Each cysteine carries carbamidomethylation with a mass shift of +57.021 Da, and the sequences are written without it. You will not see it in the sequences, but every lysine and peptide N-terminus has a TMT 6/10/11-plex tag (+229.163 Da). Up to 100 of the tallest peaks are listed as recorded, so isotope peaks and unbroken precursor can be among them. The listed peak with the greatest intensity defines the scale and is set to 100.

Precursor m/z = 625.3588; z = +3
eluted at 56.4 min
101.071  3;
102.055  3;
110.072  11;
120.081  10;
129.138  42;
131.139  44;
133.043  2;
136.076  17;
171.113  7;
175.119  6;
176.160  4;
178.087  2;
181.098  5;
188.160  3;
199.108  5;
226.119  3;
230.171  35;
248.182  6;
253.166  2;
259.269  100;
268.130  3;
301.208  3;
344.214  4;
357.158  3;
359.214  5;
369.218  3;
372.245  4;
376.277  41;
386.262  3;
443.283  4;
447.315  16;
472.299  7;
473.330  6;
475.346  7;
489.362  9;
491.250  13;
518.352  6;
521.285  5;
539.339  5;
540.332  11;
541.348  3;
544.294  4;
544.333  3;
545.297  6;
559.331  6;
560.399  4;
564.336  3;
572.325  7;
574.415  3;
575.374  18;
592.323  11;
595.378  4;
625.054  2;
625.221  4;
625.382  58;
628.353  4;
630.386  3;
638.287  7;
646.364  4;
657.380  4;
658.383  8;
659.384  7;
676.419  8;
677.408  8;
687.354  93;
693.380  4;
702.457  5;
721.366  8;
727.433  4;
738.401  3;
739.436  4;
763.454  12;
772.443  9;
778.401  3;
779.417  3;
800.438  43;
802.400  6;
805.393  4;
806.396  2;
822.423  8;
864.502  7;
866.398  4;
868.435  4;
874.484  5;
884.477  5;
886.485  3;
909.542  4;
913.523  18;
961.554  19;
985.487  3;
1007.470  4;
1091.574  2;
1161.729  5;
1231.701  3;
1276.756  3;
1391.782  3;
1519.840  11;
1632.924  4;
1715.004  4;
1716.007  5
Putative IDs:
1. AAAEN[+0.9840]IIPTSTGAAK (almost certain)
PTMs: deamidation on N5 | Theoretical neutral mass: 1873.0562 Da | Precursor error: -0.9 ppm | Matched intensity: 44% | Bonds covered: 14 of 14 | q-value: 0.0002 | Protein match: Glyceraldehyde-3-phosphate dehydrogenase 1 (gapA, P09124)
Peak annotations: 376.277 = y1, 447.315 = y2, 518.352 = y3, 575.374 = y4, 676.419 = y5, 763.454 = y6, 864.502 = y7, 961.554 = y8, 301.208 = b1, 372.245 = b2, 443.283 = b3, 572.325 = b4, 687.354 = b5, 800.438 = b6, 913.523 = b7, 544.333 = a4, 772.443 = a6, 102.055 = imm. E, 230.171 = tag ion, 129.138 = tag reporter, 131.139 = tag reporter

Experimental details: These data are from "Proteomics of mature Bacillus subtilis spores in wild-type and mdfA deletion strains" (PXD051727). Sample: Bacillus subtilis PY79. Recorded for this sample: strain: PY79; material: mature spores; extract: high pH reversed-phase peptide fraction; fraction: 3. Peptides were generated by digestion with trypsin. Which instrument? Orbitrap Fusion.